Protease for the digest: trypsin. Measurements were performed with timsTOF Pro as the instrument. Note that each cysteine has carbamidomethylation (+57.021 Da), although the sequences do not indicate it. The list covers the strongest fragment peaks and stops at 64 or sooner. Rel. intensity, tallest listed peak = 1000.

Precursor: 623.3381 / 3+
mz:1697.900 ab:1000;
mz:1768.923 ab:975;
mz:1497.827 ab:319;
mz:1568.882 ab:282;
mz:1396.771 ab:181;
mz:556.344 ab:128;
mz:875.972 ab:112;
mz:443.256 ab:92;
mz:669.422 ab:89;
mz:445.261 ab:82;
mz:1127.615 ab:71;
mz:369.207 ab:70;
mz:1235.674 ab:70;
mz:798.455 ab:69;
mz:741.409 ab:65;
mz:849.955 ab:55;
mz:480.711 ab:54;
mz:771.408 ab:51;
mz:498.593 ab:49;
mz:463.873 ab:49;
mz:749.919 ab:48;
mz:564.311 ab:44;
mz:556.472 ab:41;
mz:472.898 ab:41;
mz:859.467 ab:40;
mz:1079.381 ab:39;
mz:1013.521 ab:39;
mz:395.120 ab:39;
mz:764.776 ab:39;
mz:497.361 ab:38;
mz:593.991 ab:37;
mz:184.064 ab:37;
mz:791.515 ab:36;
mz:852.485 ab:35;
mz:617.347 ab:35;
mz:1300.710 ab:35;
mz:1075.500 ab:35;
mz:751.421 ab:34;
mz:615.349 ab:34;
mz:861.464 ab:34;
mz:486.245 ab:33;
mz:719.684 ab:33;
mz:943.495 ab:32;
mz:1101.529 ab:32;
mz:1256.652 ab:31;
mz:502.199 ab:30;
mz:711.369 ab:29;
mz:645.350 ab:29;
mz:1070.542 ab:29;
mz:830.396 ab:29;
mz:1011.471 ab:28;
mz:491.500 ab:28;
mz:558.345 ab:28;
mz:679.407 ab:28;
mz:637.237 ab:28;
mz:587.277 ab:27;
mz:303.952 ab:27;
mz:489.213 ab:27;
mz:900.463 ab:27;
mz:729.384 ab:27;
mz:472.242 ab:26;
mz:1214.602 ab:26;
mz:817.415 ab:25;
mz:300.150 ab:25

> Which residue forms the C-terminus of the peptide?
K = lysine.

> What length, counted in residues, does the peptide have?
Peptide length = 17 residues.

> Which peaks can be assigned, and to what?
1697.900: y15; 1768.923: y16; 1497.827: y13; 1568.882: y14; 1396.771: y12; 556.344: y5; 875.972: y16-H2O++; 443.256: y4; 669.422: y6; 1127.615: y10; 798.455: y7; 741.409: b7; 564.311: y10++; 617.347: prec-H2O+++; 861.464: b16++; 1070.542: b10; 472.242: b5; 817.415: b15-NH3++; 300.150: b3

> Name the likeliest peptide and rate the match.
  VAEATLRSNQEILPQAK (prob. 99%)

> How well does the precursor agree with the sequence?
From the calculated m/z, 623.3461, an error of -12.8 ppm follows.

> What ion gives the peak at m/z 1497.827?
mz=1497.827; ion=y13; description=the last 13 residues (TLRSNQEILPQAK), charge 1+

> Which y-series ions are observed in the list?
y4, y5, y6, y7, y10, y12, y13, y14, y15 and y16.